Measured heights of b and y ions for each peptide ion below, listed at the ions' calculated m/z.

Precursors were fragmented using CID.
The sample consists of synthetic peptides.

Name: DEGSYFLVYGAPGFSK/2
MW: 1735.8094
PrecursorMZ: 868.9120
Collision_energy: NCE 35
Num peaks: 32
245.077 1 b2
302.098 2 b3
381.213 2 y3
389.130 2 b4
438.235 2 y4
463.243 1 y9 2+
535.287 86 y5
552.194 3 b5
593.319 1 y11 2+
606.325 27 y6
663.346 71 y7
674.850 1 y12 2+
699.262 8 b6
718.366 1 y13 2+
746.877 2 y14 2+
811.398 1 y15 2+
812.346 20 b7
826.409 100 y8
911.415 43 b8
925.478 44 y9
1038.562 31 y10
1074.478 40 b9
1131.499 21 b10
1185.630 27 y11
1202.536 74 b11
1299.589 1 b12
1348.694 9 y12
1356.611 2 b13
1435.726 1 y13
1492.747 1 y14
1503.679 14 b14
1590.711 3 b15

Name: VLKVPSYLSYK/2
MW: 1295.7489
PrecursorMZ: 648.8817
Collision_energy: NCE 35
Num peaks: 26
213.160 1 b2
269.192 1 b5 2+
310.176 1 y2
337.181 1 y5 2+
341.255 8 b3
394.239 1 b7 2+
397.208 1 y3
429.224 1 y7 2+
440.323 42 b4
494.297 1 b9 2+
510.292 1 y4
537.376 1 b5
542.805 37 y9 2+
575.829 1 b10 2+
599.348 7 y10 2+
624.408 1 b6
673.356 1 y5
760.388 1 y6
787.471 1 b7
857.440 100 y7
900.555 1 b8
956.509 32 y8
987.587 1 b9
1084.604 10 y9
1150.651 1 b10
1197.688 1 y10

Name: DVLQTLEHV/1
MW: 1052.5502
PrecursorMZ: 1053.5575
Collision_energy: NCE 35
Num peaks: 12
328.187 1 b3
384.188 5 y3
456.245 2 b4
497.272 7 y4
557.293 6 b5
598.320 11 y5
670.377 9 b6
726.378 5 y6
799.420 19 b7
839.462 16 y7
936.479 100 b8
938.531 21 y8